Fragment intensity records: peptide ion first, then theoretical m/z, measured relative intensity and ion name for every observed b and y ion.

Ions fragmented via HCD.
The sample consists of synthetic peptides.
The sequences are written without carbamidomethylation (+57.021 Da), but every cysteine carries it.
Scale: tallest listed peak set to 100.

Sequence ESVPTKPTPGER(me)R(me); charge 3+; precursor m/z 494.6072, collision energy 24
217.082 [6] "b2"
316.150 [2] "b3"
420.738 [8] "y7++"
484.785 [2] "y8++"
535.309 [5] "y9++"
583.836 [100] "y10++"
633.370 [4] "y11++"
676.886 [1] "y12++"

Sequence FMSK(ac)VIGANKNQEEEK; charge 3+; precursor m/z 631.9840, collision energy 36
147.113 [33] "y1"
276.155 [26] "y2"
279.116 [28] "b2"
405.198 [12] "y3"
509.744 [3] "y8++"
534.241 [16] "y4"
536.254 [3] "b4"
545.262 [3] "y9++"
573.773 [37] "y10++"
630.315 [50] "y11++"
662.299 [20] "y5"
679.849 [26] "y12++"
764.902 [14] "y13++"
776.342 [50] "y6"
808.418 [36] "y14++"
873.938 [5] "y15++"
904.437 [20] "y7"
1018.480 [33] "y8"
1089.517 [15] "y9"
1146.539 [100] "y10"
1259.623 [59] "y11"
1358.691 [28] "y12"

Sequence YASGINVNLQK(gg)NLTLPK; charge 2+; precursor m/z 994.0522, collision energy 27
147.113 [5] "y1"
235.108 [7] "b2"
244.166 [100] "y2"
322.140 [4] "b3"
357.250 [19] "y3"
379.161 [11] "b4"
458.297 [12] "y4"
492.245 [12] "b5"
571.381 [5] "y5"
606.288 [7] "b6"
685.424 [15] "y6"
705.357 [16] "b7"
748.433 [4] "y12++"
819.400 [4] "b8"
833.486 [2] "y14++"
877.002 [3] "y15++"
912.521 [2] "y16++"
927.562 [11] "y7"
932.484 [5] "b9"
1055.621 [13] "y8"
1060.542 [3] "b10"
1168.705 [11] "y9"
1282.748 [23] "y10"
1302.680 [2] "b11"
1381.816 [6] "y11"
1495.859 [11] "y12"
1630.855 [2] "b14"
1743.939 [2] "b15"

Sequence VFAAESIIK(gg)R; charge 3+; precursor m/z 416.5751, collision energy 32
175.119 [25] "y1"
247.144 [20] "b2"
265.674 [5] "y3++"
318.181 [12] "b3"
389.218 [3] "b4"
417.257 [60] "y2"
530.341 [100] "y3"
643.425 [30] "y4"
730.457 [69] "y5"
859.500 [36] "y6"
930.537 [28] "y7"
1001.574 [6] "y8"

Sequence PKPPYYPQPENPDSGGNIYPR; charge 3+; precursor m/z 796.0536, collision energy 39
175.119 [18] "y1"
226.155 [38] "b2"
272.172 [37] "y2"
292.166 [4] "b5++"
323.208 [5] "b3"
435.235 [22] "y3"
538.262 [7] "y10++"
548.319 [12] "y4"
583.324 [4] "b5"
662.362 [7] "y5"
719.383 [16] "y6"
776.405 [27] "y7"
863.437 [100] "y8"
902.418 [5] "y16++"
971.499 [11] "b8"
978.464 [34] "y9"
1075.517 [80] "y10"
1189.560 [17] "y11"
1318.602 [5] "y12"
1415.655 [18] "y13"
1640.766 [4] "y15"

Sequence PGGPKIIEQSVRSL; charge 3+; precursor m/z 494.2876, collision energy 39
132.102 [5] "y1"
155.081 [33] "b2"
212.103 [37] "b3"
219.134 [10] "y2"
275.671 [23] "b6++"
309.156 [14] "b4"
332.213 [6] "b7++"
375.235 [28] "y3"
396.734 [2] "b8++"
437.251 [71] "b5"
460.764 [1] "b9++"
474.303 [32] "y4"
550.335 [29] "b6"
561.336 [100] "y5"
586.854 [2] "y10++"
631.864 [1] "b12++"
663.419 [10] "b7"
689.394 [82] "y6"
692.401 [7] "y13++"
792.461 [9] "b8"
818.437 [87] "y7"
931.521 [64] "y8"
1044.605 [27] "y9"
1172.700 [6] "y10"

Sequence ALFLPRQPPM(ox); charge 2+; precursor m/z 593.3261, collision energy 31
185.128 [26] "b2"
263.106 [6] "y2"
332.197 [40] "b3"
360.159 [19] "y3"
371.189 [13] "y6++"
427.731 [5] "y7++"
644.318 [4] "y5"
698.435 [5] "b6"
741.371 [100] "y6"
826.493 [12] "b7"
854.455 [18] "y7"
1001.524 [21] "y8"

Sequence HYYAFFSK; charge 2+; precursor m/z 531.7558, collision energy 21
147.113 [22] "y1"
234.145 [33] "y2"
301.130 [78] "b2"
381.213 [16] "y3"
458.703 [2] "b7++"
463.226 [2] "y7++"
464.193 [10] "b3"
528.282 [6] "y4"
599.319 [11] "y5"
682.298 [25] "b5"
762.382 [100] "y6"
829.367 [30] "b6"
916.399 [21] "b7"
925.445 [79] "y7"

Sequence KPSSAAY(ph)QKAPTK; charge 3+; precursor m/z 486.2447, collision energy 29
147.113 [19] "y1"
157.097 [3] "b3++"
226.155 [13] "b2"
248.160 [7] "y2"
272.676 [2] "y5++"
313.187 [1] "b3"
345.213 [32] "y3"
393.165 [2] "b7++"
400.219 [2] "b4"
416.250 [27] "y4"
457.194 [1] "b8++"
458.220 [6] "y7++"
471.256 [5] "b5"
493.739 [7] "y8++"
521.242 [7] "b9++"
529.258 [7] "y9++"
542.293 [12] "b6"
544.345 [15] "y5"
556.760 [14] "b10++"
572.774 [11] "y10++"
605.287 [4] "b11++"
616.290 [23] "y11++"
655.811 [28] "b12++"
664.816 [100] "y12++"
672.404 [7] "y6"
785.323 [11] "b7"
913.382 [14] "b8"
915.434 [7] "y7"
986.471 [8] "y8"
1041.476 [2] "b9"
1057.508 [4] "y9"
1112.514 [2] "b10"
1144.540 [3] "y10"
1231.572 [2] "y11"

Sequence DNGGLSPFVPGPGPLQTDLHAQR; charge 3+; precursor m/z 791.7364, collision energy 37
175.119 [21] "y1"
230.077 [24] "b2"
256.140 [4] "y4++"
287.099 [18] "b3"
303.178 [16] "y2"
344.120 [29] "b4"
374.215 [28] "y3"
420.720 [2] "y7++"
457.204 [5] "b5"
484.749 [3] "y8++"
511.274 [32] "y4"
541.291 [4] "y9++"
544.236 [5] "b6"
589.817 [32] "y10++"
618.328 [18] "y11++"
624.358 [83] "y5"
666.855 [83] "y12++"
695.365 [33] "y13++"
739.385 [25] "y6"
743.892 [100] "y14++"
788.357 [1] "b8"
793.426 [6] "y15++"
840.432 [54] "y7"
887.426 [1] "b9"
968.491 [45] "y8"
1081.575 [13] "y9"
1178.628 [36] "y10"
1235.649 [29] "y11"
1332.702 [16] "y12"
1389.723 [17] "y13"
1486.776 [73] "y14"

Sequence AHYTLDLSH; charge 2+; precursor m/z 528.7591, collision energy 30
156.077 [46] "y1"
209.103 [100] "b2"
243.109 [27] "y2"
356.193 [12] "y3"
372.167 [26] "b3"
471.220 [7] "y4"
473.214 [5] "b4"
493.241 [32] "y8++"
584.304 [7] "y5"
586.298 [2] "b5"
685.352 [22] "y6"
701.325 [9] "b6"
814.409 [4] "b7"
848.415 [44] "y7"
901.441 [3] "b8"

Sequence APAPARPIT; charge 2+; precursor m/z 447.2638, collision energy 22
120.066 [2] "y1"
169.097 [41] "b2"
240.134 [42] "b3"
327.700 [31] "y6++"
330.202 [2] "y3"
337.187 [1] "b4"
363.219 [21] "y7++"
387.735 [7] "b8++"
411.745 [74] "y8++"
486.303 [2] "y4"
557.341 [5] "y5"
564.325 [2] "b6"
654.393 [100] "y6"
725.430 [49] "y7"
774.462 [3] "b8"
822.483 [4] "y8"

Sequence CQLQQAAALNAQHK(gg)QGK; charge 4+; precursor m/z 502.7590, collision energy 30
147.113 [9] "y1"
204.134 [10] "y2"
289.096 [25] "b2"
332.193 [5] "y3"
356.198 [1] "y5++"
402.181 [35] "b3"
427.234 [5] "y11+++"
455.746 [9] "y7++"
512.768 [41] "y8++"
530.239 [36] "b4"
569.310 [53] "y9++"
574.331 [13] "y4"
604.828 [94] "y10++"
640.347 [100] "y11++"
658.298 [27] "b5"
675.865 [32] "y12++"
711.390 [13] "y5"
729.335 [8] "b6"
739.895 [4] "y13++"
839.448 [6] "y6"
910.485 [9] "y7"
1024.528 [9] "y8"